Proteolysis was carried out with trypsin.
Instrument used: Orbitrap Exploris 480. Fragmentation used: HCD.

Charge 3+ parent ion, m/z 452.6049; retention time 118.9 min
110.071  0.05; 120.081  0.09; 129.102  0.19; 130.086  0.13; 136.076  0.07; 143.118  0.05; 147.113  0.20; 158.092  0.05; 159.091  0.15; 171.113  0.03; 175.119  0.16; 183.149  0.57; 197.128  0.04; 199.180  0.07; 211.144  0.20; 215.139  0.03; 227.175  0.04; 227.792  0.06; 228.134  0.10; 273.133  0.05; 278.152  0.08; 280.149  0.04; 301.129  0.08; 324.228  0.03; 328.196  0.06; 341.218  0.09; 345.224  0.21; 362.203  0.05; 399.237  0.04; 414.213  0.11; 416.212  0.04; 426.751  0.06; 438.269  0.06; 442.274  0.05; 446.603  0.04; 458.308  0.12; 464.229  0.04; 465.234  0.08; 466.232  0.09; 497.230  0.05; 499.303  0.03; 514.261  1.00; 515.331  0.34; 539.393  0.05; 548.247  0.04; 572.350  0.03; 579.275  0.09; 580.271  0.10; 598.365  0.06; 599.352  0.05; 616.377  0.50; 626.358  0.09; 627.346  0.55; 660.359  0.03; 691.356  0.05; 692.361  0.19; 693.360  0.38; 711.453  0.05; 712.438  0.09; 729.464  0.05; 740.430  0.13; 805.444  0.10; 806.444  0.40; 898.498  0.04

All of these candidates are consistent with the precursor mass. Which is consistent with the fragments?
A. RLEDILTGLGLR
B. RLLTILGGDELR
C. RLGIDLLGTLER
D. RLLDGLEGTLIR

Best fit: A

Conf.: 0.99
Peaks accounted for:
  143.118 internal-GL-CO
  158.092 y_1-NH3+
  171.113 internal-GL
  175.119 y_1+
  197.128 internal-LT-H2O
  199.180 internal-IL-CO
  215.139 internal-LT
  227.175 internal-IL
  228.134 internal-GLG
  328.196 y_3-NH3+
  341.218 internal-GLGL
  345.224 y_3+
  362.203 b_6-NH3++
  399.237 b_3+
  446.603 parent-H2O+++
  458.308 y_4+
  497.230 b_4-NH3+
  514.261 b_4+
  515.331 y_5+
  598.365 y_6-H2O+
  599.352 y_6-NH3+
  616.377 y_6+
  627.346 b_5+
  711.453 y_7-H2O+
  712.438 y_7-NH3+
  729.464 y_7+
  740.430 b_6+
  898.498 b_8+